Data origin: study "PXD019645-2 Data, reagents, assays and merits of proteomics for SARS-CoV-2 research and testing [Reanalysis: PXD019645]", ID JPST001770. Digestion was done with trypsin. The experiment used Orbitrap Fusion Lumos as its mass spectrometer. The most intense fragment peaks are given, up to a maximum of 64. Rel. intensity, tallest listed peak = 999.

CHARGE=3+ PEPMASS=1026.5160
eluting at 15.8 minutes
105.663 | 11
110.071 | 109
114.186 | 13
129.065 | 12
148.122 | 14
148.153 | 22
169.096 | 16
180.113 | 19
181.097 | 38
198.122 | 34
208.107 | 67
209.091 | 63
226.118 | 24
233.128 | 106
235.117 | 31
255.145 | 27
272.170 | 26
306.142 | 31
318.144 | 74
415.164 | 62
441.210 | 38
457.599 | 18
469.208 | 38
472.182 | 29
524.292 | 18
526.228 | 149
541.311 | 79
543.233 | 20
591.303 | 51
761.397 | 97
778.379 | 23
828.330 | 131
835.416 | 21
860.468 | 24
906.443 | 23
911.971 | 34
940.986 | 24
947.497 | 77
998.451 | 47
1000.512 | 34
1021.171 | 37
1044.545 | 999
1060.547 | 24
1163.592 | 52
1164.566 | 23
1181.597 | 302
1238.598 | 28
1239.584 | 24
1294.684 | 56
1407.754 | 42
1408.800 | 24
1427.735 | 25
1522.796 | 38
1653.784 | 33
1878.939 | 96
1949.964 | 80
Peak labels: 110.071 imm H, 129.065 internal-AG, 169.096 internal-PA, 198.122 a_2, 208.107 b_2-H2O, 209.091 b_2-NH3, 226.118 b_2, 235.117 internal-HP, 255.145 y_2-NH3, 272.170 y_2, 306.142 b_3-NH3, 318.144 internal-PYG, 415.164 internal-PAMD, 469.208 b_4-NH3, 526.228 b_5-NH3, 541.311 y_5, 591.303 y_11²⁺, 761.397 y_7, 828.330 b_8-NH3, 860.468 y_8, 947.497 y_9, 998.451 b_10-NH3, 1044.545 y_10, 1060.547 y_21²⁺, 1163.592 y_11-H2O, 1164.566 y_11-NH3, 1181.597 y_11, 1238.598 b_13-H2O, 1239.584 b_13-NH3, 1294.684 y_12, 1407.754 y_13, 1522.796 y_14, 1878.939 y_18, 1949.964 y_19
Suggested sequence: QPPYGMNGLGLAGPAMDLLHPSVGYPATPR
Estimated confidence: 90%
Other contenders: none in contention
Modified residues: none | Formula: C138H213N37O39S2 | Precursor error: -0.0 ppm | Intensity explained: 83% | Backbone bonds with an ion: 14 of 29 | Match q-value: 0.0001 | Observed mass: 3076.526 Da